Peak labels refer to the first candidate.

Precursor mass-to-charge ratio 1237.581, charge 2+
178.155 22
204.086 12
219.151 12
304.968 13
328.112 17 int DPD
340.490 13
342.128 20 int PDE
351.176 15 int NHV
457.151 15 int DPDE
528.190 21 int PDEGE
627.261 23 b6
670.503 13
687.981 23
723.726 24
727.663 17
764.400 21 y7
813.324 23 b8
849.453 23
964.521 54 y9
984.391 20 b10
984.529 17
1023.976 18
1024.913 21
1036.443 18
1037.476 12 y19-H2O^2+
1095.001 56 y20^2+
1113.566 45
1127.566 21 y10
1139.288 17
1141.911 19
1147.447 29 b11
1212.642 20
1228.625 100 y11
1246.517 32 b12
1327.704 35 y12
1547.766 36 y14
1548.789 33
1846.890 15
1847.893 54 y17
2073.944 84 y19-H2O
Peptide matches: {"AVDPDEGENGYVTYSIANLNHVP": "90%"}
Elemental formula: C108H160N28O39 | Cleavages seen: 10 of 22 | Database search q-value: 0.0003 | Protein match: FAT atypical cadherin 1 (FAT1, A0A3Q1M5W5) | Residues: 487-509 | Species: Bos taurus | Observed mass: 2473.147 Da | Residues whose order the peaks leave open: A1-D3, P4-E6, G7-E8, S15-I16, A17-P23

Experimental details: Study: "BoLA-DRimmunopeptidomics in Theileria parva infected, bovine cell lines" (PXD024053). Origin (species): Bos taurus. Digestion enzyme: none used.